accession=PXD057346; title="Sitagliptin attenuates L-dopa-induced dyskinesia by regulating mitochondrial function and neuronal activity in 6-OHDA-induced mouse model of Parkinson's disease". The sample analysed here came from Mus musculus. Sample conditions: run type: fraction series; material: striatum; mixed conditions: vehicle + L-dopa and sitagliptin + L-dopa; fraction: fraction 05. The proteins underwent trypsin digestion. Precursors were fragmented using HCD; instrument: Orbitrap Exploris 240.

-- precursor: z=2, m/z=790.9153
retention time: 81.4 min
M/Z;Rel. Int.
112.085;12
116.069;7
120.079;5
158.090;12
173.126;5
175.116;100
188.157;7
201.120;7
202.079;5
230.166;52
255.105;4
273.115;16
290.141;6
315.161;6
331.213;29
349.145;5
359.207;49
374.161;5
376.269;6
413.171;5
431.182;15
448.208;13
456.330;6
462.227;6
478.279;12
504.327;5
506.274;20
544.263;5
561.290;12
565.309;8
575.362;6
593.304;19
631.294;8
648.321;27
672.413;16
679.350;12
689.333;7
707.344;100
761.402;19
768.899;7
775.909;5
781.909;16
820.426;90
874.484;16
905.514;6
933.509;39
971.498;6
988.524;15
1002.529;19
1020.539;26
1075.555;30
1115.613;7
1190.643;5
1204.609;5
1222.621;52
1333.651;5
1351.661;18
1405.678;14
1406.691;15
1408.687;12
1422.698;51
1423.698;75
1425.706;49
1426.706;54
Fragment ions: 175.116 [y1 +R], 290.141 [y2 +D], 448.208 [y4 +GT], 561.290 [y5 +L], 648.321 [y6 +S], 761.402 [y7 +I], 874.484 [y8 +L], 988.524 [y9 +N], 1075.555 [y10 +S], 1222.621 [y11 +F], 359.207 [b1 +[TMT6plex]-E], 506.274 [b2 +F], 593.304 [b3 +S], 707.344 [b4 +N], 820.426 [b5 +L], 933.509 [b6 +I], 1020.539 [b7 +S], 1190.643 [b9 +LG], 158.090 [y1-NH3], 273.115 [y2-NH3], 374.161 [y3-NH3], 431.182 [y4-NH3], 544.263 [y5-NH3], 631.294 [y6-NH3], 971.498 [y9-NH3], 1204.609 [y11-H2O], 689.333 [b4-H2O], 1002.529 [b7-H2O], 1115.613 [b8-H2O], 331.213 [a1], 478.279 [a2], 565.309 [a3], 679.350 [a4], 905.514 [a6], 781.909 [prec-H2O^2], 173.126 [internal IS-CO], 201.120 [internal IS], 202.079 [internal SN], 315.161 [internal SNL], 349.145 [internal FSN], 462.227 [internal FSNL], 112.085 [R-NH3 immonium], 120.079 [F immonium], 230.166 [whole tag]
Best hit: [TMT6plex]-EFSNLISLGTDR
Certainty: confident, 99%
Modified residues: a TMT 6/10/11-plex tag on the N-terminus | Formula: C66[13C]4H114N17[15N]O23 | Precursor error: -15.7 ppm | Explained intensity: 72% | Backbone bonds with an ion: 11 of 11 | Precursor neutral mass: 1579.816 Da | Order taken from the database: none